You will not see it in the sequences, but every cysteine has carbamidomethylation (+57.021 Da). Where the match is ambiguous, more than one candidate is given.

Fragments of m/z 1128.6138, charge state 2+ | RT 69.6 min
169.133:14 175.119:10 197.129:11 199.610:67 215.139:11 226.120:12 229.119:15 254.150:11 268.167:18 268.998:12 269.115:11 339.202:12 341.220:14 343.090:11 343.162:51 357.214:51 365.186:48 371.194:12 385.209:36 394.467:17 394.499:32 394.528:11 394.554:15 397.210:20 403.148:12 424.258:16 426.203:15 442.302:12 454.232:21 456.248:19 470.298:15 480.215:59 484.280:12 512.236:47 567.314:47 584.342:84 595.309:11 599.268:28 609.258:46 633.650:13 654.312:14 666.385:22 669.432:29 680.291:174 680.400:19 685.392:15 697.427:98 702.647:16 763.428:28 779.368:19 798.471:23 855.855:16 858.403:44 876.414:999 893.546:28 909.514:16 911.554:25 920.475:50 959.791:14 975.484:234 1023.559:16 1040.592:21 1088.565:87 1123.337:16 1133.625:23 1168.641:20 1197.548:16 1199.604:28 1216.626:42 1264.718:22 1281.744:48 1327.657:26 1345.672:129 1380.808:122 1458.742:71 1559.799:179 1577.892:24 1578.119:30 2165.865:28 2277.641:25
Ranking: {"LKDLNLTIEQLVPVAEDSMK": 0.99}
Modifications: none | Formula: C99H170N24O33S | Calculated mass: 2255.2083 Da | Mass error: +2.1 ppm | Share of listed intensity explained: 82% | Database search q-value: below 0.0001 | Source protein: Alcohol dehydrogenase, iron-dependent (FUT82_01120, A0A0B7GWS6) | Neutral mass: 2255.213 Da
Fragment annotation: 169.133 -> VP-CO internal | 197.129 -> VP internal | 215.139 -> LT internal | 229.119 -> DL internal | 268.167 -> PVA internal | 339.202 -> b3-H2O | 341.220 -> LNL internal | 343.162 -> DLN internal | 357.214 -> b3 | 365.186 -> y3 | 371.194 -> IEQ internal | 397.210 -> PVAE internal | 403.148 -> AEDS internal | 442.302 -> a4 | 456.248 -> DLNL internal | 470.298 -> b4 | 480.215 -> y4 | 484.280 -> IEQL internal | 512.236 -> PVAED internal | 567.314 -> b5-NH3 | 584.342 -> b5 | 599.268 -> PVAEDS internal | 609.258 -> y5 | 669.432 -> a6 | 680.291 -> y6 | 680.400 -> b6-NH3 | 697.427 -> b6 | 779.368 -> y7 | 798.471 -> b7 | 858.403 -> y8-H2O | 876.414 -> y8 | 893.546 -> b8-H2O | 911.554 -> b8 | 975.484 -> y9 | 1023.559 -> b9-NH3 | 1040.592 -> b9 | 1088.565 -> y10 | 1199.604 -> y11-NH3 | 1216.626 -> y11 | 1264.718 -> b11-NH3 | 1281.744 -> b11 | 1327.657 -> y12-H2O | 1345.672 -> y12 | 1380.808 -> b12 | 1458.742 -> y13 | 1559.799 -> y14

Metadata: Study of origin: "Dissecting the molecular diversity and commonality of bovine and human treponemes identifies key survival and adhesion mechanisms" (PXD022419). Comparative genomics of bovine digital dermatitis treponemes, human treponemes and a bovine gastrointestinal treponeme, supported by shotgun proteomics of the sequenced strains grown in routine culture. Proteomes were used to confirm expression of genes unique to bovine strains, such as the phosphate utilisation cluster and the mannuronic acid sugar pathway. The enzyme used for digestion was trypsin. Data were collected on Q Exactive.